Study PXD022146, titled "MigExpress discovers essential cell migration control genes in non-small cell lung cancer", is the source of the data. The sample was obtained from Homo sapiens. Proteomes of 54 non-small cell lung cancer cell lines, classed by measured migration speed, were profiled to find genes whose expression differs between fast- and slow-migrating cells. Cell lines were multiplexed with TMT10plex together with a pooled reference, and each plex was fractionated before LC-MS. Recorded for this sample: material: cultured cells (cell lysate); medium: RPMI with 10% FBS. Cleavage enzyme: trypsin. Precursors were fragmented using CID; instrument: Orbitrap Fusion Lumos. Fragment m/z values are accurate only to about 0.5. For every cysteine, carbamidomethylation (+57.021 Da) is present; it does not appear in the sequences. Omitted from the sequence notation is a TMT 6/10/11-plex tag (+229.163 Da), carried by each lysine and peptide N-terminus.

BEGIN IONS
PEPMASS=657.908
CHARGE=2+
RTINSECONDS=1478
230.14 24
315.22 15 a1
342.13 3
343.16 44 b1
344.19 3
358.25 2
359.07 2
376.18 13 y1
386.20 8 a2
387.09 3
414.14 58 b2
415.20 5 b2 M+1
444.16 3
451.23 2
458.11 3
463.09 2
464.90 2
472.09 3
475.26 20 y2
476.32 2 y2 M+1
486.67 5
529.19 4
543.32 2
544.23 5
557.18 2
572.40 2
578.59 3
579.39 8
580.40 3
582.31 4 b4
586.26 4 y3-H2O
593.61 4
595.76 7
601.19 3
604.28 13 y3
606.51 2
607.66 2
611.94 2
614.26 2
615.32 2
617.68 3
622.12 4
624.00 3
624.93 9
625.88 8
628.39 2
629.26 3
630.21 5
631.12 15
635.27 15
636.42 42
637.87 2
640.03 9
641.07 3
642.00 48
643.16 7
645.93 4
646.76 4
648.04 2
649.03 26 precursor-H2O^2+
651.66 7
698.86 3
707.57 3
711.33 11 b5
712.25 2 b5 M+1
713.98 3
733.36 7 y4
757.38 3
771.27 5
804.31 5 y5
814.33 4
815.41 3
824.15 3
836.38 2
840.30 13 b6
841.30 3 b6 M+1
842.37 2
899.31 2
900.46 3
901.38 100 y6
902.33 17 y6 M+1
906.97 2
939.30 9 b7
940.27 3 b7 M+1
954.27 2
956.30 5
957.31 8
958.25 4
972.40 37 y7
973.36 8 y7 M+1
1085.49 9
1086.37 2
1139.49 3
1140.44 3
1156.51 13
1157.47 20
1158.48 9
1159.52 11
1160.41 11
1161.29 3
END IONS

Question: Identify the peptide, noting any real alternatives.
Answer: LAPAEEVK
Conf.: almost certain, 99%